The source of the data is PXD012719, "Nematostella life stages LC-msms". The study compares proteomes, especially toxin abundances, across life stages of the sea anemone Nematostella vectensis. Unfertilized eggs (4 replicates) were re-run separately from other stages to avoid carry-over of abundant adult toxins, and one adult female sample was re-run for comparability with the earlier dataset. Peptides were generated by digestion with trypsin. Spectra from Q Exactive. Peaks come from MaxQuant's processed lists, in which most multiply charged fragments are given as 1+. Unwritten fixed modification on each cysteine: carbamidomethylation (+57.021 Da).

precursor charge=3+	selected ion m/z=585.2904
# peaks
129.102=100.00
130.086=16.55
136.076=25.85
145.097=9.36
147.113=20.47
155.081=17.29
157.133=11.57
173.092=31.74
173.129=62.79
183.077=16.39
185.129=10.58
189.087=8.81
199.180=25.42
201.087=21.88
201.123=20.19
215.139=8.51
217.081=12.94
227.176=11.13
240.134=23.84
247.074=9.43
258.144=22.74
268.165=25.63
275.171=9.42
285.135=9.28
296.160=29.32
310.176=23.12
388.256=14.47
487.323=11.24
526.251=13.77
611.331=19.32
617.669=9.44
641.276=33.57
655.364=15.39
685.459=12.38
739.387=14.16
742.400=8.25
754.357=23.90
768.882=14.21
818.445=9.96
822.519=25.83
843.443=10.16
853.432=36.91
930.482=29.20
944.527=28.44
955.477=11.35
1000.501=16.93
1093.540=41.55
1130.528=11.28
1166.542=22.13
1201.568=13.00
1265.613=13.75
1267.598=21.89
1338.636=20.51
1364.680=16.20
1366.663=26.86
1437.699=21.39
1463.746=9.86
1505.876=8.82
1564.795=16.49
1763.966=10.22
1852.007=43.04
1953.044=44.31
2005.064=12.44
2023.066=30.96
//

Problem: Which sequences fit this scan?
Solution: GVFHGIQNFLDSEKY
How sure: 0.99

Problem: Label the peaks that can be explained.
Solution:
129.102  a2
853.432  b8
641.276  y5
136.076  immonium Y
754.357  y6
310.176  y2
611.331  b6
1000.501  b9
739.387  b7
526.251  y4

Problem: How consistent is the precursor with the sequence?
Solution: Calc. m/z 585.2897, error +1.3 ppm.